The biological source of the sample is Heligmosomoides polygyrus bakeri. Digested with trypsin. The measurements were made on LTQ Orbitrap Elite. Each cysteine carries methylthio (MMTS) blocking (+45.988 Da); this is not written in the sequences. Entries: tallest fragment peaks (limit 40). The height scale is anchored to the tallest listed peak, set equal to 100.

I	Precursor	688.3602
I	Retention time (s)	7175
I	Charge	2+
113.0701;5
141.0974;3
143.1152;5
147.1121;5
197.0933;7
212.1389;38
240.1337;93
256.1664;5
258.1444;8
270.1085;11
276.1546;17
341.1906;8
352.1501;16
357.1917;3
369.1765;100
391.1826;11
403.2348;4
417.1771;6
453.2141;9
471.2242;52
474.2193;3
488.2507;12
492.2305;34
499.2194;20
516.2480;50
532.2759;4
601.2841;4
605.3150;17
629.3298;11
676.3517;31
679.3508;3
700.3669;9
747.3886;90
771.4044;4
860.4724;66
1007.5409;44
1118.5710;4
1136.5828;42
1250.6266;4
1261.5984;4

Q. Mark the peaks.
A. 147.1121 is y1; 276.1546 is y2; 391.1826 is y3; 492.2305 is y4; 605.3150 is y5; 676.3517 is y6; 747.3886 is y7; 860.4724 is y8; 1007.5409 is y9; 1136.5828 is y10; 1250.6266 is y11; 240.1337 is b2; 369.1765 is b3; 516.2480 is b4; 629.3298 is b5; 700.3669 is b6; 771.4044 is b7; 258.1444 is y2-H2O; 474.2193 is y4-H2O; 1118.5710 is y10-H2O; 352.1501 is b3-NH3; 499.2194 is b4-NH3; 212.1389 is a2; 488.2507 is a4; 679.3508 is precursor-H2O++; 256.1664 is int(IAA); 403.2348 is int(FIAA)

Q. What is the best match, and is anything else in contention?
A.
- (+26.02)-VNEFIAAITDEK 0.85

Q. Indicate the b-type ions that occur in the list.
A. b2, b3, b4, b5, b6 and b7.

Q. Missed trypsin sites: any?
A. Count: 0.